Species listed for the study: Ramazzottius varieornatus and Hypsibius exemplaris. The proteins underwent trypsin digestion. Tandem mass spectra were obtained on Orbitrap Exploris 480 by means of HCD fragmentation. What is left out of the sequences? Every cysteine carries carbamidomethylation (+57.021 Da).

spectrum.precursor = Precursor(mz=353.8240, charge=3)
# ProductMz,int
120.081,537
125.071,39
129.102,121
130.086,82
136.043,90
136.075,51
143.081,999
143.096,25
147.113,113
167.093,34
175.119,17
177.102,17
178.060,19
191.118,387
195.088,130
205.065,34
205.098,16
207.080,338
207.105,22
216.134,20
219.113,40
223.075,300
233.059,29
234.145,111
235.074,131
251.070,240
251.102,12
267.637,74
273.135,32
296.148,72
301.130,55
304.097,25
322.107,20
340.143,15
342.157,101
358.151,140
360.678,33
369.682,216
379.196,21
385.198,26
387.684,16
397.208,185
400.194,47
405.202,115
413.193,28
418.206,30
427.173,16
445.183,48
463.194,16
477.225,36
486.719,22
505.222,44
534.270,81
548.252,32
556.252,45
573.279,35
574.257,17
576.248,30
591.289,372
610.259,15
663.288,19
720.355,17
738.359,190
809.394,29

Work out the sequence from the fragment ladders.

A precursor at m/z 353.8240 with charge 3+ means a neutral mass of 1058.450 Da.

Take water plus a proton (19.018) as the start and read the y series from the C-terminus:
y1 147.113: +128.095 = K
y2 234.145: +87.032 = S
y3 397.208: +163.063 = Y
y4 534.270: +137.062 = H
y5 591.289: +57.019 = G
y6 738.359: +147.070 = F
y7 809.394: +71.035 = A
From the last y ion up to MH+: 250.06 = an unresolved gap

b fragments, read from the N-terminus, starting with one proton (1.007):
b(n) 251.070: +250.063 = an unresolved gap
b(n) 322.107: +71.037 = A

Putting the steps together: [250.063 Da]AFGHYSK. This is not a full sequence.

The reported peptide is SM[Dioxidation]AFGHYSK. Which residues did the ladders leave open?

SM[Dioxidation] weighs 250.062, for the gap of 250.063.
Its calculated mass is 1058.449 Da, and the precursor gives 1058.450.

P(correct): 90%
Fragment ions: 120.081 [imm F], 129.102 [y1-H2O], 130.086 [y1-NH3], 136.075 [imm Y], 147.113 [y1], 167.093 [internal-GH-CO], 177.102 [internal-FG-CO], 191.118 [internal-AF-CO], 195.088 [internal-GH], 205.098 [internal-FG], 207.080 [internal-M[Dioxidation]A-CO], 216.134 [y2-H2O], 219.113 [internal-AF], 223.075 [a2], 233.059 [b2-H2O], 234.145 [y2], 235.074 [internal-M[Dioxidation]A], 251.070 [b2], 251.102 [internal-YS], 267.637 [y4(2+)], 273.135 [internal-HY-CO], 296.148 [y5(2+)], 301.130 [internal-HY], 304.097 [b3-H2O], 322.107 [b3], 342.157 [internal-FGH], 358.151 [internal-GHY], 360.678 [y6-H2O(2+)], 369.682 [y6(2+)], 379.196 [y3-H2O], 397.208 [y3], 405.202 [y7(2+)], 413.193 [internal-AFGH], 445.183 [internal-GHYS], 486.719 [y8(2+)], 505.222 [internal-FGHY], 534.270 [y4], 573.279 [y5-H2O], 574.257 [y5-NH3], 591.289 [y5], 738.359 [y6], 809.394 [y7]